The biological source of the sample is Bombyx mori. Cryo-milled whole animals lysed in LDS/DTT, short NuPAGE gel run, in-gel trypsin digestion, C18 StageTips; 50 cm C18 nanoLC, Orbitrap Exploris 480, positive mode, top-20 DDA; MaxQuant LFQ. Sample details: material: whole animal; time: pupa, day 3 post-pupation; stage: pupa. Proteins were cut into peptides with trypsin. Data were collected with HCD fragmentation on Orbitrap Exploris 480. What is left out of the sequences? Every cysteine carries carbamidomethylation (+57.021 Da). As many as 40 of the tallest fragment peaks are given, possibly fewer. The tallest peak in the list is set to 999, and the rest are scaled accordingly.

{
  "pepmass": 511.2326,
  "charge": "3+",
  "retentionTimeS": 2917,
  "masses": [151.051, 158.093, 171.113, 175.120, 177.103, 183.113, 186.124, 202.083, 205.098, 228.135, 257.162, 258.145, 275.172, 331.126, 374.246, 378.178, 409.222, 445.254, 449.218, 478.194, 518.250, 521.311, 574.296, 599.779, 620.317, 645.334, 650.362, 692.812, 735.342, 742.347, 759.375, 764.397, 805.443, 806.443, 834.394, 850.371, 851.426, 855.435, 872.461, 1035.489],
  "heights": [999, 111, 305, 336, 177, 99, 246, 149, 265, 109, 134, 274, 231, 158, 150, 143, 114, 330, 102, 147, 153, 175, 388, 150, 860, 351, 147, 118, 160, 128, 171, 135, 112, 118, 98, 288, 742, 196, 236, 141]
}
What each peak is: y1 +R = 175.12, y3 +SF = 409.22, y5 +PN = 620.32, y6 +D = 735.34, y7 +D = 850.37, y9 +GK = 1035.49, y9²⁺ = 518.25, y10²⁺ +Y = 599.78, y12²⁺ +GE = 692.81, b2 +FG = 205.10, y1-NH3 = 158.09, a2 = 177.10
Candidate: FGEYGKDDPNSFR - very high, 99%
Modified residues: none
Molecular formula: C68H94N18O23
Calculated monoisotopic mass: 1530.6739 Da
Error: +1.3 ppm
Share of listed intensity explained: 30%
Bond coverage: 9 of 12
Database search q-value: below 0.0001